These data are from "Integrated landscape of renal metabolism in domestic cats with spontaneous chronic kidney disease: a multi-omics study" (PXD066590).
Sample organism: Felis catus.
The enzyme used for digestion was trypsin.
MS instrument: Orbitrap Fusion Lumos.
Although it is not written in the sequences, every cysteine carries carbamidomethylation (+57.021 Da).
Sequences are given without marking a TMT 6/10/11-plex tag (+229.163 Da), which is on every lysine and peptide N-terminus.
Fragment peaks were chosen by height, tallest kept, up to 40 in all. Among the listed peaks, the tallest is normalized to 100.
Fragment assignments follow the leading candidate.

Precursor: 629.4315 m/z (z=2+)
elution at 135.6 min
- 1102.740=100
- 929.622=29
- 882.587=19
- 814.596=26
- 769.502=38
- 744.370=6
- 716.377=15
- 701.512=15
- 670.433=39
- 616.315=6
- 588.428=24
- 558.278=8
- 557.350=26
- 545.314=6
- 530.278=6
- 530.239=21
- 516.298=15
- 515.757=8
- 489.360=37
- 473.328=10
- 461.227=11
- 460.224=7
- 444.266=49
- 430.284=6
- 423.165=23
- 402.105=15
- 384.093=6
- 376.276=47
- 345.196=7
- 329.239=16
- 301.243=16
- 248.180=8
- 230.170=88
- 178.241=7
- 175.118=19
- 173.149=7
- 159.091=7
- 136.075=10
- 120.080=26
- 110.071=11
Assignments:
376.276: y1
489.360: y2
588.428: y3
701.512: y4
814.596: y5
929.622: y6
329.239: b1
444.266: b2
557.350: b3
670.433: b4
769.502: b5
882.587: b6
301.243: a1
230.170: whole tag
Leading candidate: VDLLVIK
Est. probability: 99%
Mods: only the fixed ones; Bonds covered: 6 of 6; Protein: NADH dehydrogenase [ubiquinone] 1 alpha subcomplex subunit 6 (NDUFA6, A0ABI7ZHZ0); Location: 79-85; Measured neutral mass: 1256.848 Da; Residues whose order the peaks leave open: none